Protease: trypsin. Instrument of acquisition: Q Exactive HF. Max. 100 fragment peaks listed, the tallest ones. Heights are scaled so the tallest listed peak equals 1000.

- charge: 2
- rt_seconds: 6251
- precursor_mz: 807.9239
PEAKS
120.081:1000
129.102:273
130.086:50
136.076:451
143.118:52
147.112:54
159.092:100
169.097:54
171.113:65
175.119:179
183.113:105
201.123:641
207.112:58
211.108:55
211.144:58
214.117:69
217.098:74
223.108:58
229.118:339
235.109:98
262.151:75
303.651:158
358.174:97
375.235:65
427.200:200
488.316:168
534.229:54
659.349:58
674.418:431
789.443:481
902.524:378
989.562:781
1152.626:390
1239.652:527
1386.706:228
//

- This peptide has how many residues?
  It has 14 residues.

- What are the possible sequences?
  EVFSYSIDSVLLSR (firm)

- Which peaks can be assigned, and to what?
  F immonium: 120.081
y9: 989.562
a2: 201.123
y11: 1239.652
y7: 789.443
Y immonium: 136.076
y6: 674.418
y10: 1152.626
y8: 902.524
b2: 229.118
y12: 1386.706
y1: 175.119
y4: 488.316
int. FS: 235.109
b3-H2O: 358.174
y2: 262.151
int. FS-H2O: 217.098
y3: 375.235
int. FS-CO: 207.112
b2-H2O: 211.108

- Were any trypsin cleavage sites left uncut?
  It has none.

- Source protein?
  GIY-YIG nuclease family protein (IGS65_004890, A0AAX1JZ45), residues 27 to 40.

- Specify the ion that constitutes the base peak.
  The signal at m/z 120.081 is annotated F immonium: the immonium ion of phenylalanine.

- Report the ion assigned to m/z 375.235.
  m/z 375.235 is labelled y3, which refers to the last 3 residues (LSR), charge 1+.